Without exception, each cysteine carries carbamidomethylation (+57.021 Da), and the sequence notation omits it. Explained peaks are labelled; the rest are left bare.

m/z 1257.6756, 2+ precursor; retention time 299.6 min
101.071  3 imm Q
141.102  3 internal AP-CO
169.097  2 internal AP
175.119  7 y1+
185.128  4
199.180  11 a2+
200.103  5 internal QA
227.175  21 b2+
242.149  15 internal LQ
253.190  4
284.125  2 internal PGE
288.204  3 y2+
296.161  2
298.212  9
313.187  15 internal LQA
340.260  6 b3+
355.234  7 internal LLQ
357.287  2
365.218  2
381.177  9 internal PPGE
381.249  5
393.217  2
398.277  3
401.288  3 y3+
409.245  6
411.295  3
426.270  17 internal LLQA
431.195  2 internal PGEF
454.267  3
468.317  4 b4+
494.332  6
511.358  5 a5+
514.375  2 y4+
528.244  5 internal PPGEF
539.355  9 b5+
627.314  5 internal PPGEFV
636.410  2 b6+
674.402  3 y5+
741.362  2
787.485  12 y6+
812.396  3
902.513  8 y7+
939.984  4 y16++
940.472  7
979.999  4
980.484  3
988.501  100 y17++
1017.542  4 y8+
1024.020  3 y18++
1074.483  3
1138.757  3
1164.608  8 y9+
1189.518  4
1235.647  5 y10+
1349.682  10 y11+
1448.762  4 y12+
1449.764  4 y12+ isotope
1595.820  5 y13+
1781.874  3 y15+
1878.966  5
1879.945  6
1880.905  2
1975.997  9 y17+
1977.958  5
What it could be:
  LLLQAPPGEFVNAFDDLCLLIR - secure, 99%
PTMs: only the fixed ones
Formula: C116H184N28O32S
Calculated monoisotopic mass: 2513.3352 Da
Mass error: +0.6 ppm
Matched intensity: 78%
Protein match: F-actin-capping protein subunit alpha-3 (CAPZA3, Q96KX2)
Residues: 18-39
Species: Homo sapiens
Observed mass: 2513.337 Da
Residues the ladder does not order: G8-E9

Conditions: The sample was prepared from Homo sapiens. Recorded for this sample: material: ejaculated spermatozoa. Digested with trypsin. The fragmentation method was HCD.